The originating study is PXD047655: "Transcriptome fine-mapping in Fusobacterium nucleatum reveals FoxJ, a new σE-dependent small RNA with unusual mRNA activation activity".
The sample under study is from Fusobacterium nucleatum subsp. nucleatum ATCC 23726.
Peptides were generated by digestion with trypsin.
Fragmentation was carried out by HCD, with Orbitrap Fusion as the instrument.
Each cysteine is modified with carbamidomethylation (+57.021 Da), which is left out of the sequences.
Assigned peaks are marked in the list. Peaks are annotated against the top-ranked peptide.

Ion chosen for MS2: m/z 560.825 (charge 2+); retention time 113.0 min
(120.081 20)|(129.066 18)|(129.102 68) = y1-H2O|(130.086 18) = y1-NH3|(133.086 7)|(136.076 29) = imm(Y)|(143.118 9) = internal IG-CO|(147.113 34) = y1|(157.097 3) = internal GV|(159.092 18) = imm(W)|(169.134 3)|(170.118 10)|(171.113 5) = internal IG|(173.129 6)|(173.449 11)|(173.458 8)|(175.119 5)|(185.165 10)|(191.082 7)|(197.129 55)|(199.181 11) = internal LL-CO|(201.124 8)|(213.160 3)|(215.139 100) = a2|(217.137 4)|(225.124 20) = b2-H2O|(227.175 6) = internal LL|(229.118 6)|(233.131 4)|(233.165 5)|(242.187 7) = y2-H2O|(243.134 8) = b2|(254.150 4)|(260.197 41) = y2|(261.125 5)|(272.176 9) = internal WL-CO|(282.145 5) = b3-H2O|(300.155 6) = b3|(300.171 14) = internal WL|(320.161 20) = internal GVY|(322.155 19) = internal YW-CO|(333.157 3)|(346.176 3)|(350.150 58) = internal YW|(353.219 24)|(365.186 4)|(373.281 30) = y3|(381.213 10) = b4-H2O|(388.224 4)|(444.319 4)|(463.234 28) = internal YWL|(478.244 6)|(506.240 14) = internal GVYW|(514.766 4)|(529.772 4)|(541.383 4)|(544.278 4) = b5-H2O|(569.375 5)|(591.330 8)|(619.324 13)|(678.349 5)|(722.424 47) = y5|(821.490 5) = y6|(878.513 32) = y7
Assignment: EIGVYWLLK (confidence 99%)
Intensity explained: 70% | Bonds covered: 6 of 8 | Protein match: Large ribosomal subunit protein uL4 (rplD, Q8RIF6) | Species: Fusobacterium nucleatum | Precursor neutral mass: 1119.635 Da